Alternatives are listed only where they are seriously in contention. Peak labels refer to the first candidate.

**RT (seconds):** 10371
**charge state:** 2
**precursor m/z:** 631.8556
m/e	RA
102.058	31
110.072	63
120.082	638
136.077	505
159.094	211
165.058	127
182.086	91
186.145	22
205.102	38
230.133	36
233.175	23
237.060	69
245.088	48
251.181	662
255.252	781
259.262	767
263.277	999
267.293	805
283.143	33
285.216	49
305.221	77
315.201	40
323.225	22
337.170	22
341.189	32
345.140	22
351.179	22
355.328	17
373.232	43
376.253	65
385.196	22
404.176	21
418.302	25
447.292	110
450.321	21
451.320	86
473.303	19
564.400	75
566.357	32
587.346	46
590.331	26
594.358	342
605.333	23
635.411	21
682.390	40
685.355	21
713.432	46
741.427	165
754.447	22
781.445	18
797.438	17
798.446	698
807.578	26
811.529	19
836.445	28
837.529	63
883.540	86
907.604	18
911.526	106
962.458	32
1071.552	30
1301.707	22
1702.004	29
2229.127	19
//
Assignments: b1 +[+304.2071]-A = 376.253, b2 +A = 447.292, b3 +F = 594.358, b4 +F = 741.427, b5 +G = 798.446, b6 +L = 911.526, a3 = 566.357, a4 = 713.432, a6 = 883.540, imm F = 120.082, imm Y = 136.077
Sequence: [+304.2071]-AAFFGLLGY (0.95)
PTMs: a TMTpro tag on the N-terminus; Monoisotopic mass: 1261.7032 Da; Protein match: TraB domain containing (Trabd, G3I2V0); Organism: Cricetulus griseus; Neutral mass: 1261.697 Da; Order not fixed by the main ion series: L7-Y9

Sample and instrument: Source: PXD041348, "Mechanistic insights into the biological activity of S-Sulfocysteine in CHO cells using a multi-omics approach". Biological source: Cricetulus griseus. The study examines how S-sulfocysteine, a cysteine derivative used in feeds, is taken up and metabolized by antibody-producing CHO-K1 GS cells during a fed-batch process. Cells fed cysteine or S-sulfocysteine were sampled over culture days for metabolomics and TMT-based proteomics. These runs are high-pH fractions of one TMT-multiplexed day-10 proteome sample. Sample details: run type: fraction series; strain: CHO-K1 GS; material: cells; extract: tryptic peptides, high pH reversed-phase fraction; fraction: fraction 4. Proteolysis: trypsin. MS used: timsTOF Pro.